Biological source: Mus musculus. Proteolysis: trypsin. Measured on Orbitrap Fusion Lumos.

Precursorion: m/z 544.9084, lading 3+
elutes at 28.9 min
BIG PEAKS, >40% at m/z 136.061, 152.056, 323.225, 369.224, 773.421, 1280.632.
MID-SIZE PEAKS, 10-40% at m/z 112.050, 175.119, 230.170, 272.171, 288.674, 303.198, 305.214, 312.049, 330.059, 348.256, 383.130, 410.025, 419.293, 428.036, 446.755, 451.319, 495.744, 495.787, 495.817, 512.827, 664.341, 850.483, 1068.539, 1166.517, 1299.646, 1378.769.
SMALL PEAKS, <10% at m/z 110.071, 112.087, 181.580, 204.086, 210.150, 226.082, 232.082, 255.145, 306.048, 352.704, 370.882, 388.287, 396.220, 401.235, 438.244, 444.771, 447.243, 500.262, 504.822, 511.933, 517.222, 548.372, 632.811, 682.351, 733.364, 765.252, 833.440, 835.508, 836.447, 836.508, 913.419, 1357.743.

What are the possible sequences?
[+304.2071]-RDQS[+79.9663]PES[+79.9663]PPR
Certainty: 0.99

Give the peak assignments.
y1 175.12
y2 272.17
y3 369.22
b2 2+ 288.67
b3 2+ 352.70
y2-NH3 255.15
y4-H3PO4 438.24
y6-H3PO4 664.34
b4-H3PO4 773.42
b6-H3PO4 2+ 500.26
b7-H3PO4 1166.52
imm R-NH3 112.09
intact tag 305.21